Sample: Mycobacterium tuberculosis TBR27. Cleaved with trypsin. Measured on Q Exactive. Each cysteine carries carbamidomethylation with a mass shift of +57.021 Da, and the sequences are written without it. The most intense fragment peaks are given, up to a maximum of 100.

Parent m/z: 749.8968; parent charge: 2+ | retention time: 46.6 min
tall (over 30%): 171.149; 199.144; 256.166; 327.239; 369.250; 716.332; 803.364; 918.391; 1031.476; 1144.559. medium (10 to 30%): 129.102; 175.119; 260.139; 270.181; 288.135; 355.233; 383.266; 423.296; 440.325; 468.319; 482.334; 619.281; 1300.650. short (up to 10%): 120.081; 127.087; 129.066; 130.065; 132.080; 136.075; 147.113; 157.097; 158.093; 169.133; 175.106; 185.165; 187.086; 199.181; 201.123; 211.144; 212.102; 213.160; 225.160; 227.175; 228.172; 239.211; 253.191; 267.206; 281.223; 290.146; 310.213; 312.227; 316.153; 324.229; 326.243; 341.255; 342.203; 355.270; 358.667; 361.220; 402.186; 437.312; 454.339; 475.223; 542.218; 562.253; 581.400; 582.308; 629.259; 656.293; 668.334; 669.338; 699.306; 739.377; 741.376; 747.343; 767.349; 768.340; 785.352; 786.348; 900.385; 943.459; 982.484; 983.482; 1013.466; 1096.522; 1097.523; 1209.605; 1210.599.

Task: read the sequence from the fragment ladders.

A neutral mass of 1497.779 Da follows from the precursor at m/z 749.8968 with charge 2+.

With water plus a proton (19.018) as the starting point, the y ladder from the C-terminus reads:
y1 175.119: +156.101 = R
y2 290.146: +115.027 = D
y4 475.223: +185.077 = a gap that may be A + N, or G + Q (this step gives no order)
y5 562.253: +87.030 = S
y6 619.281: +57.028 = G
y7 716.332: +97.051 = P
y8 803.364: +87.032 = S
y9 918.391: +115.027 = D
y10 1031.476: +113.085 = L/I
y11 1144.559: +113.083 = L/I
y? 1300.650: +156.091 = a gap that may be R, or G + V (this step gives no order)
Last y ion to MH+: 198.14 = tentatively V + V

Series: b; read from: N-terminus; start: a proton (1.007):
b2 199.144: +198.137 = tentatively V + V
b3 256.166: +57.022 = G
b4 355.233: +99.067 = V
b5 468.319: +113.086 = L/I
b6 581.400: +113.081 = L/I

Sequence with mass gaps: [gap 198.137]GVLLDSPGS[gap 185.077]DR. I and L are not distinguished.

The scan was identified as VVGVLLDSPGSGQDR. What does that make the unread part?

VV weighs 198.137, for the gap of 198.137.
GQ weighs 185.080, for the gap of 185.077.
The peptide's calculated mass is 1497.779 Da.

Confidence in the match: 99%
Peaks accounted for: 129.10 -> internal VG-CO, 157.10 -> internal VG, 158.09 -> y1-NH3, 171.15 -> a2, 175.12 -> y1, 185.17 -> internal VL-CO, 199.14 -> b2, 199.18 -> internal LL-CO, 213.16 -> internal VL, 227.18 -> internal LL, 228.17 -> a3, 256.17 -> b3, 270.18 -> internal GVL, 290.15 -> y2, 316.15 -> internal LDS, 326.24 -> internal VLL, 327.24 -> a4, 342.20 -> internal LLD, 355.23 -> b4, 358.67 -> y7++, 369.25 -> internal VGVL, 383.27 -> internal GVLL, 402.19 -> y8++, 440.33 -> a5, 468.32 -> b5, 475.22 -> y4, 542.22 -> internal PGSGQD, 562.25 -> y5, 581.40 -> b6, 619.28 -> y6, 699.31 -> y7-NH3, 716.33 -> y7, 741.38 -> p-NH3++, 785.35 -> y8-H2O, 803.36 -> y8, 900.39 -> y9-H2O, 918.39 -> y9, 1013.47 -> y10-H2O, 1031.48 -> y10, 1144.56 -> y11, 1300.65 -> y13